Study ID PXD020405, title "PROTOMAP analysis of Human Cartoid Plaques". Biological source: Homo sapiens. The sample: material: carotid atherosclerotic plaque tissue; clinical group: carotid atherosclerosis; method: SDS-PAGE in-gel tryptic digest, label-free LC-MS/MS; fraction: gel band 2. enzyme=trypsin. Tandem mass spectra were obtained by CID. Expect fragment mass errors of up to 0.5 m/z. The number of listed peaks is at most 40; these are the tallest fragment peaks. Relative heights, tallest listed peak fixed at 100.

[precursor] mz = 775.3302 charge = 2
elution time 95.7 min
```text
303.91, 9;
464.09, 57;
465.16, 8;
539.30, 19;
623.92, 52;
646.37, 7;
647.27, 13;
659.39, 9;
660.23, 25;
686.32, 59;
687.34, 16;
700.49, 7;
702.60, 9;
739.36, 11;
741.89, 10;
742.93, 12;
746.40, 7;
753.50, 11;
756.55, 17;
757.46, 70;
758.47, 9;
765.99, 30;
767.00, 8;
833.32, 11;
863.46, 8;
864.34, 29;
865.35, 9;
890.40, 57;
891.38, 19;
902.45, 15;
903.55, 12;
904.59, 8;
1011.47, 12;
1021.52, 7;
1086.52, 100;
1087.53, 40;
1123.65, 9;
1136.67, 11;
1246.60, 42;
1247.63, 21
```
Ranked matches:
1. C(pam)EC(cam)PVGFFYNDK (75%)
Neutral mass: 1548.646 Da
Annotation:
539.30: y4+
686.32: y5+
833.32: y6+
890.40: y7+
1086.52: y9+
1246.60: y10+
623.92: y10++
464.09: b3+
660.23: b5+
864.34: b7+
1011.47: b8+
465.16: b3+ M+1
687.34: y5+ M+1
865.35: b7+ M+1
891.38: y7+ M+1
1087.53: y9+ M+1
1247.63: y10+ M+1